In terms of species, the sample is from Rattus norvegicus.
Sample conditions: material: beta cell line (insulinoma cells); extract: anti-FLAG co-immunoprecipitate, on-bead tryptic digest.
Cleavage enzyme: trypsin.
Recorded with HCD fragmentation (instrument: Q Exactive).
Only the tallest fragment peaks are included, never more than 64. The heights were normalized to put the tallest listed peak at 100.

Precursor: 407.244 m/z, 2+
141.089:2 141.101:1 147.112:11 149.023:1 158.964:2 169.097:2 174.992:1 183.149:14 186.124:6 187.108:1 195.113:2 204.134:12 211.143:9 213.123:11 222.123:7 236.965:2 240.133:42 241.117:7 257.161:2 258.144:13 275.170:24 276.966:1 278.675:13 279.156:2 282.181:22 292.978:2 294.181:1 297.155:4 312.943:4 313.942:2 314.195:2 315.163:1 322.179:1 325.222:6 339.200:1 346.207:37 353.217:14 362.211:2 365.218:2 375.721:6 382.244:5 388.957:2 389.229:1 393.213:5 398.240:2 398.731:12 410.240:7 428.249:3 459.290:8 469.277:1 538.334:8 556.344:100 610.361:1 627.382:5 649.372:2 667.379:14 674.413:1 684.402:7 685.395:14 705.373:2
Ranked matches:
  KEPIAAGK	0.99
Modified residues: none
Molecular formula: C36H64N10O11
Theoretical neutral mass: 812.4756 Da
Share of listed intensity explained: 78%
Cleavages seen: 7 of 7
Protein match: Microtubule-associated protein 1B (Map1b, P15205)
Protein's organism: Rattus norvegicus
Observed mass: 812.473 Da
Ions assigned:
  147.112 y_1
  204.134 y_2
  275.170 y_3
  346.207 y_4
  459.290 y_5
  556.344 y_6
  278.675 y_6(2+)
  685.395 y_7
  258.144 b_2
  610.361 b_6
  667.379 b_7
  186.124 y_2-18
  187.108 y_2-17
  257.161 y_3-18
  240.133 b_2-18
  241.117 b_2-17
  649.372 b_7-18
  398.240 p-18(2+)
  398.731 p-17(2+)
  183.149 int PI-28
  211.143 int PI
  282.181 int PIA
  353.217 int PIAA
  410.240 int PIAAG